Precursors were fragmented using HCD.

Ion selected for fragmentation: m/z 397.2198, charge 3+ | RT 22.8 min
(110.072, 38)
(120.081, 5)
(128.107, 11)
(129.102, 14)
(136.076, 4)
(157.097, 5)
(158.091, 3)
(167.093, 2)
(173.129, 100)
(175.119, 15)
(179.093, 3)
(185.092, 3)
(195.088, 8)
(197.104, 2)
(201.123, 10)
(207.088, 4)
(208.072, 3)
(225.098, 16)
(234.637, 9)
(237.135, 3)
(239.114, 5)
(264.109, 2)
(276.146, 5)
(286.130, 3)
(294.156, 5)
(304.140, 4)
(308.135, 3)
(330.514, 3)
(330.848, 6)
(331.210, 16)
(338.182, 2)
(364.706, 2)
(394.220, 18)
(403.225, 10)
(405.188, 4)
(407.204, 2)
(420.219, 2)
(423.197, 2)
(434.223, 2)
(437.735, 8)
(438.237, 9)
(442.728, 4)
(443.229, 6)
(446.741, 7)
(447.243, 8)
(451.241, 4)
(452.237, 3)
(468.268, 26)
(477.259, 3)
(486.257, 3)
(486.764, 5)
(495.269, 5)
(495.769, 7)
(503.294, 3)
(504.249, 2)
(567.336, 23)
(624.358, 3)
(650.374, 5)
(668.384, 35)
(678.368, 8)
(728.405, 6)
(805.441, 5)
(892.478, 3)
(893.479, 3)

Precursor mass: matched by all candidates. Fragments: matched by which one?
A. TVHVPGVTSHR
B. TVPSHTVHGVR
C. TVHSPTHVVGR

Candidate B. Matched ions (b and y): 4 for A, 12 for B and 7 for C.

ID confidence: 99%
Labelled peaks: 175.119 is y1; 331.210 is y3; 468.268 is y4; 234.637 is y4^2+; 567.336 is y5; 668.384 is y6; 805.441 is y7; 403.225 is y7^2+; 892.478 is y8; 446.741 is y8^2+; 495.269 is y9^2+; 330.514 is y9^3+; 201.123 is b2; 158.091 is y1-17; 451.241 is y4-17; 650.374 is y6-18; 394.220 is y7-18^2+; 437.735 is y8-18^2+; 486.257 is y9-18^2+; 173.129 is a2; 129.102 is GV-28 internal; 157.097 is GV internal; 167.093 is HG-28 internal; 185.092 is PS internal; 195.088 is HG internal; 197.104 is SH-28 internal; 207.088 is SH-18 internal; 225.098 is SH internal; 237.135 is VH internal; 239.114 is HT internal; 294.156 is VHG internal; 338.182 is HTV internal; 423.197 is PSHT internal; 110.072 is imm H; 438.237 is y8-18^2+ 13C; 893.479 is y8 13C